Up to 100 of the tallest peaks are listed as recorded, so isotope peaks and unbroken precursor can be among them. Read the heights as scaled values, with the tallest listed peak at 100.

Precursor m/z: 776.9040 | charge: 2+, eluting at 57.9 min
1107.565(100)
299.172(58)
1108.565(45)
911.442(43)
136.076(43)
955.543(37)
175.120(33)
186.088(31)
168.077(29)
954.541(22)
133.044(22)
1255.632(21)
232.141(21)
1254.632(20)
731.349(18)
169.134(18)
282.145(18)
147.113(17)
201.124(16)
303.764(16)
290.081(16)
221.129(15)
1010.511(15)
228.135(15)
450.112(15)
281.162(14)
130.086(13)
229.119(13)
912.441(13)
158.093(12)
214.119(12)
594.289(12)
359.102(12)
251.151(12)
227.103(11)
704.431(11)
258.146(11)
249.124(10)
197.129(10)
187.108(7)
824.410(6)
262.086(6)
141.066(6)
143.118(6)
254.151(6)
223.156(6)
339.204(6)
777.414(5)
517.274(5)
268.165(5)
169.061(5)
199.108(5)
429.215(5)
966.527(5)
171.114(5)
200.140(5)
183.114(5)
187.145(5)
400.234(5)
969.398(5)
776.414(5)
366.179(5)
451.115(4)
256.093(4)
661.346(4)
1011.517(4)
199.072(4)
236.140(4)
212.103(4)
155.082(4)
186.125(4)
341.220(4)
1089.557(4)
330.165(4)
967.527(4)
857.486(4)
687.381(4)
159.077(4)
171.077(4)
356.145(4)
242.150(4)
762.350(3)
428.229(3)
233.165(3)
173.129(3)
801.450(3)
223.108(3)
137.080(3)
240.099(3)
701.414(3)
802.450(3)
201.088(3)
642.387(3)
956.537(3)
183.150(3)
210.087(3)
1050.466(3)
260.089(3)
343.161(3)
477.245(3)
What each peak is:
133.044	Imm-C(cam)
136.076	Imm-Y
137.080	Imm-Y iso1
143.118	internal GI-CO
158.093	a2
168.077	b2-H2O
169.061	b2-NH3
169.134	internal PV-CO
171.114	internal GI
175.120	y1
186.088	b2
187.108	internal VS
197.129	internal PV
200.140	internal VQ-CO
228.135	internal VQ
281.162	b3-H2O
282.145	b3-NH3
299.172	b3
428.229	b4-H2O
429.215	b4-NH3
661.346	y5
824.410	y6
911.442	y7
912.441	y7 iso1
1010.511	y8
1011.517	y8 iso1
1089.557	y9-H2O
1107.565	y9
1108.565	y9 iso1
1254.632	y10
1255.632	y10 iso1
Match: QGIFPVSYVQVC(cam)R (98%)
Calculated mass: 1551.7868 Da; Precursor mass error: +4.3 ppm; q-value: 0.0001; Protein: Vinexin (SORBS3, F6SP93); Order taken from the database: Q1-G2, V9-C12
Likely interfering peptide: C(cam)EC(cam)FPGLAVGLDGR, 2+, precursor 775.86. Ions: y2 232.141, b2 290.081, b3 450.112, y5 517.274, y7 687.381, y9 857.486, y10 954.541

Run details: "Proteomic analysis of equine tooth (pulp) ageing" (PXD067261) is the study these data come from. Species: Equus caballus. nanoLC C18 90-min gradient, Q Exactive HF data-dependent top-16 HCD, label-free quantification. Recorded for this sample: material: dental pulp of cheek tooth; extract: guanidine hydrochloride extract. The proteins underwent trypsin digestion. Acquisition instrument: Q Exactive HF.